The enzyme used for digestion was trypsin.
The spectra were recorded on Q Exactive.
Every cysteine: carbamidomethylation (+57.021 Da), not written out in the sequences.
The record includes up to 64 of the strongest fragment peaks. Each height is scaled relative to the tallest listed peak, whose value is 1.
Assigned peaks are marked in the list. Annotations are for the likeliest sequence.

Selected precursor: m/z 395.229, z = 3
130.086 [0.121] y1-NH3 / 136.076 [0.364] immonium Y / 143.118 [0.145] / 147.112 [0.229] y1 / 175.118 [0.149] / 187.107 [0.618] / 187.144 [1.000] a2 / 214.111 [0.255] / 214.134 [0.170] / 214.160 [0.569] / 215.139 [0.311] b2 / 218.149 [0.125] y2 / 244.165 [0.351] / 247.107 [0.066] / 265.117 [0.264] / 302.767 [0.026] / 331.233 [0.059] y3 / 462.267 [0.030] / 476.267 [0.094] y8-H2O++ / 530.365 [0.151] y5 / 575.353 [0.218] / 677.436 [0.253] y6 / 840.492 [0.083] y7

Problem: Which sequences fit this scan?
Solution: TLEYFAKIAK
Assignment confidence: high, 99%

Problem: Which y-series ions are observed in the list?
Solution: y1, y2, y3, y5, y6 and y7.

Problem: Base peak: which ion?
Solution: m/z 187.144, ion a2, the first 2 residues (TL), charge 1+, minus CO.

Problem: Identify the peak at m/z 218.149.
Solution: The peak at m/z 218.149 belongs to y2, i.e. the last 2 residues (AK), charge 1+.

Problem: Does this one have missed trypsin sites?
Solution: Yes; the enzyme missed 1, after K7.